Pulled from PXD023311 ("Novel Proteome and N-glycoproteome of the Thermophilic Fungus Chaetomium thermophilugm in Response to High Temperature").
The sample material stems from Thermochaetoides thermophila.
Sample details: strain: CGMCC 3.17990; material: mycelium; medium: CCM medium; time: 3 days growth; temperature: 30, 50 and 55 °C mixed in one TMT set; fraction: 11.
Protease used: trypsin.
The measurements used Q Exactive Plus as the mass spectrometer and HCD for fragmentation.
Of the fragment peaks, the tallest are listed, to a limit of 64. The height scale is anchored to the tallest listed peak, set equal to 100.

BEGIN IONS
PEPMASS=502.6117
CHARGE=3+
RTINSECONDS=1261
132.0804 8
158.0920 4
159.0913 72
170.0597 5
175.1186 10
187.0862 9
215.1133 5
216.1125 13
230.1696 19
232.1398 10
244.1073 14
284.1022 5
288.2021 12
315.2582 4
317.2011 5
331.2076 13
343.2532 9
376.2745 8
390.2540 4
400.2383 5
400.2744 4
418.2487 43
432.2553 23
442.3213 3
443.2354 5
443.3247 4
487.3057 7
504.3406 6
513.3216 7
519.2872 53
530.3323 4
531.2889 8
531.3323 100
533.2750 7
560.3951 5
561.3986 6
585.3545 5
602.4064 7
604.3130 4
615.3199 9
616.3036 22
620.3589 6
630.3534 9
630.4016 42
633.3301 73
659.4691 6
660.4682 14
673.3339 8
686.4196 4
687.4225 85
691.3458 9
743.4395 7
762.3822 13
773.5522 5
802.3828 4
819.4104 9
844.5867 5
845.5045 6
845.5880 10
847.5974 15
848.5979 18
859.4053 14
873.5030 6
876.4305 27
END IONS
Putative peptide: [TMT6plex]-STIVGWNSTVGR
Probability correct: 99%
Modified residues: a TMT 6/10/11-plex tag on the N-terminus; Elemental formula: C63[13C]4H109N18[15N]O20; Calculated monoisotopic mass: 1504.8201 Da; Matched intensity: 73%; Backbone bonds with an ion: 11 of 11; Source protein: Mannose-1-phosphate guanyltransferase (CTHT_0042260, G0SAH0); Species: Chaetomium thermophilum; Residues the ladder does not order: none
Fragment assignments: 175.12: y1 +R, 232.14: y2 +G, 331.21: y3 +V, 432.26: y4 +T, 519.29: y5 +S, 633.33: y6 +N, 819.41: y7 +W, 876.43: y8 +G, 317.20: b1 +[TMT6plex]-S, 418.25: b2 +T, 531.33: b3 +I, 630.40: b4 +V, 687.42: b5 +G, 873.50: b6 +W, 158.09: y1-NH3, 215.11: y2-NH3, 615.32: y6-H2O, 616.30: y6-NH3, 802.38: y7-NH3, 859.41: y8-NH3, 400.24: b2-H2O, 513.32: b3-H2O, 390.25: a2, 602.41: a4, 845.50: a6, 216.11: GW-CO internal, 244.11: GW internal, 159.09: imm. W, 230.17: tag ion